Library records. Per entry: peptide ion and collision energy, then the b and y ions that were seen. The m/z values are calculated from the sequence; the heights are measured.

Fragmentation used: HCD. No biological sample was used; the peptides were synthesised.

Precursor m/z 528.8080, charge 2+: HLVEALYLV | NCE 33
663.382	100 b_6
231.170	90 y_2
826.446	56 b_7
550.298	42 b_5
251.150	15 b_2
118.086	14 y_1
350.219	10 b_3
479.261	7 b_4

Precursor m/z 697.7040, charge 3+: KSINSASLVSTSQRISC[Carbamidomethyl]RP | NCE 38
881.947	100 y_16^2
982.005	91 y_18^2
824.925	75 y_15^2
938.489	56 y_17^2
745.891	43 y_13^2
781.409	43 y_14^2
216.134	22 b_2
596.299	21 y_10^2
116.071	15 y_1
645.833	14 y_11^2
702.375	14 y_12^2
519.234	13 y_4
801.446	9 b_8
502.259	9 y_8^2
632.318	9 y_5
329.218	8 b_3
730.397	7 b_14^2

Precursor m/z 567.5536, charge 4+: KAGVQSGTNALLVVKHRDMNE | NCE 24
620.827	100 y_10^2
677.369	78 y_11^2
769.909	66 y_13^2
564.285	41 y_9^2
712.888	41 y_12^2
892.460	31 y_16^2
457.738	24 b_10^2
820.433	18 y_14^2
848.944	17 y_15^2
356.229	17 b_4
242.648	16 b_5^2
628.341	15 b_7
484.288	12 b_5
148.060	10 y_1
914.469	10 b_10
729.389	10 b_8
451.915	9 y_11^3
365.198	9 b_8^2
513.608	8 y_13^3
707.385	8 b_20^3
571.320	8 b_6
422.220	8 b_9^2
286.164	7 b_6^2
843.432	6 b_9
475.594	6 y_12^3
547.291	6 y_14^3
514.751	6 y_8^2
514.280	5 b_11^2
801.331	4 y_6
566.298	4 y_15^3
414.220	4 y_10^3
595.309	4 y_16^3
401.169	3 y_6^2
465.217	3 y_7^2
200.139	3 b_2
664.272	2 y_5

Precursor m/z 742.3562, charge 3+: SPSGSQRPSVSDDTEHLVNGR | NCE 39
558.336	100 y_5
445.252	91 y_4
175.119	57 y_1
695.395	54 y_6
185.092	51 b_2
1020.988	37 y_19^2
348.201	35 y_6^2
346.183	31 y_3
232.140	21 y_2
925.485	21 y_8
977.472	20 y_18^2
1525.724	12 y_14
1300.576	11 b_13
1185.549	11 b_12
1242.571	10 y_11
1040.512	9 y_9
700.337	9 b_7
824.437	9 y_7
463.246	8 y_8^2
1155.539	8 y_10
1530.667	7 b_15
272.124	6 b_3

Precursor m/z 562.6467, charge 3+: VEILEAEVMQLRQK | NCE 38
229.118	100 b_2
803.456	69 y_6
902.524	45 y_7
1102.604	41 y_9
672.415	37 y_5
1231.646	33 y_10
1031.567	29 y_8
544.357	23 y_4
551.805	23 y_9^2
616.327	20 y_10^2
431.272	18 y_3
672.869	18 y_11^2
342.202	12 b_3
147.113	10 y_1
451.766	10 y_7^2
729.411	7 y_12^2
1344.730	7 y_11
516.287	7 y_8^2
402.231	6 y_6^2
275.171	4 y_2
216.140	4 y_3^2
793.932	2 y_13^2
784.409	1 b_7

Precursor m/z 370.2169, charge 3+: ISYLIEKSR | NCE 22
498.280	100 y_8^2
454.764	22 y_7^2
632.373	11 y_5
373.232	9 y_6^2
364.187	8 b_3
519.289	8 y_4
745.457	6 y_6
201.123	5 b_2
175.119	4 y_1
316.690	3 y_5^2
390.246	2 y_3

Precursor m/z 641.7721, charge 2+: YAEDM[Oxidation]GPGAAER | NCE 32
657.331	100 y_7
600.310	63 y_6
235.108	62 b_2
919.394	32 y_9
375.199	27 y_3
1048.436	25 y_10
804.367	25 y_8
175.119	16 y_1
503.257	12 y_5
304.162	11 y_2
446.236	10 y_4
364.150	10 b_3
479.177	10 b_4
1119.474	9 y_11
402.687	7 y_8^2
560.240	6 y_11^2
300.659	6 y_6^2
460.201	5 y_9^2
524.722	3 y_10^2
626.213	3 b_5
329.169	1 y_7^2
683.234	1 b_6
908.345	1 b_9
979.383	1 b_10

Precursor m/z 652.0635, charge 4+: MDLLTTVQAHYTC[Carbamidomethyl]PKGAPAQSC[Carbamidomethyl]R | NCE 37
247.075	100 b_2
718.330	77 y_6
846.389	62 y_8
816.872	38 y_14^2
1071.536	37 y_10
360.159	36 b_3
852.391	28 y_15^2
748.343	20 y_13^2
1332.615	19 y_12
916.420	18 y_16^2
965.954	17 y_17^2
536.272	16 y_10^2
711.670	15 y_19^3
175.119	14 y_1
789.367	13 y_7
1016.478	13 y_18^2
1495.678	13 y_13
1231.567	11 y_11
621.277	11 y_5
359.669	11 y_6^2
550.240	10 y_4
644.305	10 y_17^3
749.365	10 y_20^3
616.287	10 y_11^2
974.484	9 y_9
1067.002	9 y_19^2
422.182	7 y_3
902.465	6 b_8
487.745	6 y_9^2
666.811	6 y_12^2
677.988	4 y_18^3
611.282	4 y_16^3
606.296	4 b_16^3
335.150	3 y_2

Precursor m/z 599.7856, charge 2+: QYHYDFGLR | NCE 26
454.225	100 y_7^2
770.383	64 y_6
907.442	59 y_7
492.293	50 y_4
607.320	34 y_5
429.188	15 b_3
535.756	11 y_8^2
175.119	10 y_1
292.129	7 b_2
345.224	7 y_3
707.278	6 b_5
1070.505	3 y_8
288.203	1 y_2
1024.452	1 b_8
911.368	1 b_7

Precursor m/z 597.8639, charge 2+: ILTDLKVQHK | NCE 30
968.552	100 y_8
484.780	80 y_8^2
227.175	58 b_2
541.322	51 y_9^2
147.113	33 y_1
511.299	29 y_4
639.394	23 y_5
752.478	22 y_6
284.172	20 y_2
867.505	19 y_7
376.742	15 y_6^2
443.250	13 b_4
412.230	7 y_3
911.556	7 b_8
1081.636	7 y_9
1048.615	6 b_9
434.256	6 y_7^2